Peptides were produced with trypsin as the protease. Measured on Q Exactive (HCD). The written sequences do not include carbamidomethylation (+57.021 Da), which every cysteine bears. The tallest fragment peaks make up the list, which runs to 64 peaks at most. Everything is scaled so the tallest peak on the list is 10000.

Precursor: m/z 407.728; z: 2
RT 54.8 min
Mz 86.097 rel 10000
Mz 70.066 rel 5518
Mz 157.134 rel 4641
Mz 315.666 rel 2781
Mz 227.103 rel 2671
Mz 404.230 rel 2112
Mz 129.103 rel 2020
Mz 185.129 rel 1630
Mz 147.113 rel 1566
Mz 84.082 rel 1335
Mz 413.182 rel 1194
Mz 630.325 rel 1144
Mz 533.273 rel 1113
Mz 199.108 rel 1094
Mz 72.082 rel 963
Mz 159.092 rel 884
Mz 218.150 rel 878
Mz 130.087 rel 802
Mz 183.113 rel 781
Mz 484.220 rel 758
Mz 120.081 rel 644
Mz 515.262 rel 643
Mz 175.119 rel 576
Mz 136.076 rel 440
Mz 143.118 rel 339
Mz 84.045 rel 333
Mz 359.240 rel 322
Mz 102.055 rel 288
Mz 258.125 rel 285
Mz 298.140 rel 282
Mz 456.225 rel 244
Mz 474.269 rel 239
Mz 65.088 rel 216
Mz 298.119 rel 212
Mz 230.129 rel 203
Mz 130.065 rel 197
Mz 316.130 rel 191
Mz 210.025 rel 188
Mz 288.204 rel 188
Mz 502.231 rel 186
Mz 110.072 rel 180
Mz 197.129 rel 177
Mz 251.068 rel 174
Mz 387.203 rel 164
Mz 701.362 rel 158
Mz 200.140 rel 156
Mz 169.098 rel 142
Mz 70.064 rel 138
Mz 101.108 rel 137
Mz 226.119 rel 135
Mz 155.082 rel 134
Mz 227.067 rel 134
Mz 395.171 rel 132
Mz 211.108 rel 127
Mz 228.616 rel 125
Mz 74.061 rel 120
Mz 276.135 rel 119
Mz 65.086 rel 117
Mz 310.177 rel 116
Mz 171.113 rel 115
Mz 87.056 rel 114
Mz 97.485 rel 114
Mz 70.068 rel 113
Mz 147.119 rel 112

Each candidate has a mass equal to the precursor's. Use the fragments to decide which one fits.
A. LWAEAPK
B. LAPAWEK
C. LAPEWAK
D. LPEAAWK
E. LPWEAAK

It's C: LAPEWAK. b and y ion matches: 2 for A, 6 for B, 8 for C, 3 for D and 3 for E.

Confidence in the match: very strong
Matched peaks:
- immonium P, 70.066
- immonium E-H2O, 84.045
- immonium K-NH3, 84.082
- immonium L/I, 86.097
- immonium K, 101.108
- immonium E, 102.055
- y1-H2O, 129.103
- y1-NH3, 130.087
- y1, 147.113
- a2, 157.134
- immonium W, 159.092
- AP internal, 169.098
- b2, 185.129
- PE-CO internal, 199.108
- y2-H2O, 200.140
- y2, 218.150
- PE internal, 227.103
- WA-CO internal, 230.129
- WA internal, 258.125
- EW-H2O internal, 298.119
- APE internal, 298.140
- y5(2+), 315.666
- EW internal, 316.130
- y3-NH3, 387.203
- PEW-H2O internal, 395.171
- y3, 404.230
- PEW internal, 413.182
- APEW internal, 484.220
- y4-H2O, 515.262
- y4, 533.273
- y5, 630.325
- y6, 701.362